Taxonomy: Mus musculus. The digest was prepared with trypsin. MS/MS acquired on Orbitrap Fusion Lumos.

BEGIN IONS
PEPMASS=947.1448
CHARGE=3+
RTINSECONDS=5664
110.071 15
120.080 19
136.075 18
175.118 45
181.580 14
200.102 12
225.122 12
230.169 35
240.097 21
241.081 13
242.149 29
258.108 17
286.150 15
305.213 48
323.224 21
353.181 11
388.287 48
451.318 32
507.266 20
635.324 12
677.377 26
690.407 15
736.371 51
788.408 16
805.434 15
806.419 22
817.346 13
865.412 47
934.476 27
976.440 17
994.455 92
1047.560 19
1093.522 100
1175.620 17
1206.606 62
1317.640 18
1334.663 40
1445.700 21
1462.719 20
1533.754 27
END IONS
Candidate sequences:
  LQEDK[TMTpro]EQMAQQLVEETQGFQR	0.99
Mods: a TMTpro tag on K5
Calculated monoisotopic mass: 2838.4143 Da
Error: -0.6 ppm
Bond coverage: 14 of 20
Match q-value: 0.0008
Taxon: Mus musculus
Neutral mass: 2838.413 Da
Order not fixed by the main ion series: L1-Q2, E3-E6, G18-Q20
Peak assignments: {"imm(F)": 120.080, "y1": 175.118, "internal-AQ": 200.102, "b2-NH3": 225.122, "internal-QE-H2O": 240.097, "b2": 242.149, "internal-QE": 258.108, "y2-NH3": 286.150, "cleaved tag": 305.213, "b3-H2O": 353.181, "y4": 507.266, "y5": 635.324, "internal-EDK[TMTpro]": 677.377, "internal-K[TMTpro]EQ": 690.407, "y6": 736.371, "internal-QEDK[TMTpro]": 805.434, "internal-EDK[TMTpro]E": 806.419, "y7": 865.412, "y8-H2O": 976.440, "y8": 994.455, "b6": 1047.560, "y9": 1093.522, "b7": 1175.620, "y10": 1206.606, "y11-NH3": 1317.640, "y11": 1334.663, "y12-NH3": 1445.700, "y12": 1462.719, "y13": 1533.754}